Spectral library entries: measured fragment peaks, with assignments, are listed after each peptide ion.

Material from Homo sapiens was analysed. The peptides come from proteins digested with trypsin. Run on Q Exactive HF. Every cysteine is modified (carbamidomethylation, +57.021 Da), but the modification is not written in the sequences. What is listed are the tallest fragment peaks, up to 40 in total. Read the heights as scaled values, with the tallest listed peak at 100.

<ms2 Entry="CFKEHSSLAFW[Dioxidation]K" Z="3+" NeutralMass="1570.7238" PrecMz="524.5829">
<mz>110.071 120.081 129.102 130.087 133.043 136.076 147.113 173.128 174.056 175.086 175.119 178.053 180.049 187.107 189.102 201.065 201.123 210.026 212.020 267.109 280.111 303.177 329.152 329.193 337.657 347.169 348.154 365.183 424.203 429.682 450.553 450.886 489.227 512.249 583.290 633.363 637.259 696.372 707.320 783.398</mz>
<intensity>41 65 94 38 17 39 39 23 19 22 22 74 8 18 7 20 9 100 30 7 56 15 8 14 8 8 8 16 8 9 7 16 30 25 36 28 9 9 17 20</intensity>
<ann>"H immonium" "F immonium" "y1-H2O" "y1-NH3" "a1" "" "y1" "" "" "" "" "" "" "" "" "" "" "" "" "" "a2" "" "" "" "" "y2-H2O" "y2-NH3" "y2" "" "b7-H2O²⁺" "" "" "" "y3" "y4" "" "" "y5" "" "y6"</ann>
</ms2>
Confidence in the match: 90%

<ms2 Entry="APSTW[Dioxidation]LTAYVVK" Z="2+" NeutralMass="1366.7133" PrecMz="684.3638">
<mz>120.081 129.102 130.065 141.102 147.113 168.089 169.097 178.053 185.091 189.087 202.118 214.858 246.181 256.130 273.156 283.143 303.168 314.206 329.187 329.229 338.182 339.165 357.178 374.203 515.262 579.348 581.805 663.373 680.395 688.364 734.410 749.415 793.474 834.436 849.490 850.504 934.530 935.520 1162.606 1205.663</mz>
<intensity>5 6 100 25 10 7 28 7 6 5 6 3 8 13 9 7 10 8 3 15 5 12 11 39 8 7 3 16 6 7 11 5 7 7 8 27 15 8 6 6</intensity>
<ann>"" "y1-H2O" "" "a2" "y1" "" "b2" "" "" "" "" "" "y2" "b3" "" "" "" "" "" "" "" "b4-H2O" "b4" "" "" "y5" "" "y6-NH3" "y6" "" "" "" "y7" "" "" "" "" "" "" ""</ann>
</ms2>
Confidence in the match: 90%

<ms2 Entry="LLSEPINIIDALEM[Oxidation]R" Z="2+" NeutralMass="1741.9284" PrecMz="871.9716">
<mz>120.081 129.102 136.076 175.119 183.149 199.180 201.123 211.143 217.081 227.175 296.196 312.155 314.136 314.206 322.151 325.186 410.276 425.239 438.271 443.249 451.194 551.355 564.282 571.316 635.313 636.325 650.848 686.343 750.341 799.428 863.426 912.513 976.511 1026.557 1090.553 1203.644 1236.690 1300.690 1452.762 1516.765</mz>
<intensity>21 9 11 11 33 71 10 20 19 58 29 10 10 24 11 30 12 21 24 11 10 9 12 16 29 13 37 18 49 33 85 15 29 28 60 15 83 100 20 26</intensity>
<ann>"" "" "" "y1" "internal PI-CO" "a2" "internal LS" "internal PI" "internal SE" "b2" "b3-H2O" "" "internal SEP" "b3" "y2" "internal PIN" "" "b4-H2O" "internal PINI" "b4" "y3" "internal PINII" "y4" "y5-CH4SO" "y5" "" "y11²⁺" "y6-CH4SO" "y6" "y7-CH4SO" "y7" "y8-CH4SO" "y8" "y9-CH4SO" "y9" "y10" "y11-CH4SO" "y11" "y13-CH4SO" "y13"</ann>
</ms2>
Confidence in the match: 99%